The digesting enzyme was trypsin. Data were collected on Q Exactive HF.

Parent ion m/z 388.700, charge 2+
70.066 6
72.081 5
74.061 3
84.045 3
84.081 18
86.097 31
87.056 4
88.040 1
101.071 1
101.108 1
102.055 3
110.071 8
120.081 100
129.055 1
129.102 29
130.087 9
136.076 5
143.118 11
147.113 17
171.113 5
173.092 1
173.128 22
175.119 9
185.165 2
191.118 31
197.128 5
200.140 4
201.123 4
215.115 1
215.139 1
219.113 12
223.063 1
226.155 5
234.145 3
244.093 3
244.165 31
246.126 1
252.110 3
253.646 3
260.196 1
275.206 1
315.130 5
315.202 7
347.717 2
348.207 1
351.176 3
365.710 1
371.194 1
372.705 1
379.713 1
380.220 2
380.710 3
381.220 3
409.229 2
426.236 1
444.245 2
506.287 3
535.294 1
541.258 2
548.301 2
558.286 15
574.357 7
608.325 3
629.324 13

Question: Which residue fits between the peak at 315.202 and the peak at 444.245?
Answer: Subtraction gives 129.043, which matches the residue mass of glutamate (E) (129.043).

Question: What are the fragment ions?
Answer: {"y1 +K": 147.11, "y2 +P": 244.17, "y3 +A": 315.20, "y4 +E": 444.25, "y5 +N": 558.29, "y6 +A": 629.32, "b2 +FA": 219.11, "y1-H2O": 129.10, "y1-NH3": 130.09, "y2-H2O": 226.16, "y4-H2O": 426.24, "y5-NH3": 541.26, "a2": 191.12, "internal-NE": 244.09, "internal-ANE": 315.13, "Imm-P": 70.07, "Imm-E-H2O": 84.05, "Imm-K-NH3": 84.08, "Imm-N": 87.06, "Imm-K": 101.11, "Imm-E": 102.06, "Imm-F": 120.08}

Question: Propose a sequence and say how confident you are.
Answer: FANEAPK (prob. 0.99)

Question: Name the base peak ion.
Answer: Ion Imm-F is the peak at m/z 120.081: the immonium ion of phenylalanine.